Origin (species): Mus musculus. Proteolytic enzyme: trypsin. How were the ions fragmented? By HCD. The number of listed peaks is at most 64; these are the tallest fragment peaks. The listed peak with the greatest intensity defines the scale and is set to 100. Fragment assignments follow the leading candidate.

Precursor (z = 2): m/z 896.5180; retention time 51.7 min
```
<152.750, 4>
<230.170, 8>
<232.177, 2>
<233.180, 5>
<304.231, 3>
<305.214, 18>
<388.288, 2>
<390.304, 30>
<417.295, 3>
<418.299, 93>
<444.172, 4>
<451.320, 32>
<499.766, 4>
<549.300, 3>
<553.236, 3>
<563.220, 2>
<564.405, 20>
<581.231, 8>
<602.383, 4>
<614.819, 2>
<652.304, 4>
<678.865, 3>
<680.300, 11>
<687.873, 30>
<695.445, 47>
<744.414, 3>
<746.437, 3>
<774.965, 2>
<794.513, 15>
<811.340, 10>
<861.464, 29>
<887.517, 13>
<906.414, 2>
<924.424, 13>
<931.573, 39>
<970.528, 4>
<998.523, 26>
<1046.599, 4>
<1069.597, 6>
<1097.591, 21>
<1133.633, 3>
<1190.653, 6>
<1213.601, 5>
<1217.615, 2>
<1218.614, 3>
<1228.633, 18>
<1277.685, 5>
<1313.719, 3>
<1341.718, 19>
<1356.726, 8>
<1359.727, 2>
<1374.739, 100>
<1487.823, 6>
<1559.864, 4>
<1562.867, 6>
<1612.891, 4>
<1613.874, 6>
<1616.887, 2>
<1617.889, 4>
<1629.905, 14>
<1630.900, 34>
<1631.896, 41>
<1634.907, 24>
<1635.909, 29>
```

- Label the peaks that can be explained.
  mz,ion
1374.739,y10
418.299,b1
695.445,y3
931.573,y5
451.320,y1
390.304,a1
687.873,y10(2+)
861.464,b6
998.523,b7
1097.591,b8
564.405,y2
1341.718,b10
305.214,tag ion
1228.633,b9
794.513,y4
887.517,precursor-H2O(2+)
581.231,int PSGSDH
1356.726,y10-H2O
1190.653,y8
1069.597,a8
1277.685,y9
602.383,b3
970.528,a7
444.172,int PSGSD
1046.599,y6
499.766,b7(2+)
1133.633,y7
549.300,b8(2+)
678.865,y10-H2O(2+)
1313.719,a10
746.437,b5
614.819,b9(2+)

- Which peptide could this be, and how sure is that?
  1) (tmtpro)-LPSGSDHVMLK(tmtpro), probability 0.99

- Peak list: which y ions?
  y1, y2, y3, y4, y5, y6, y7, y8, y9 and y10.

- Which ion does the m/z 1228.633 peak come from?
  Identity of m/z 1228.633: b9 - the first 9 residues (LPSGSDHVM), charge 1+.

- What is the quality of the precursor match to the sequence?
  Compared with the calculated m/z (896.5178), the error amounts to +0.3 ppm.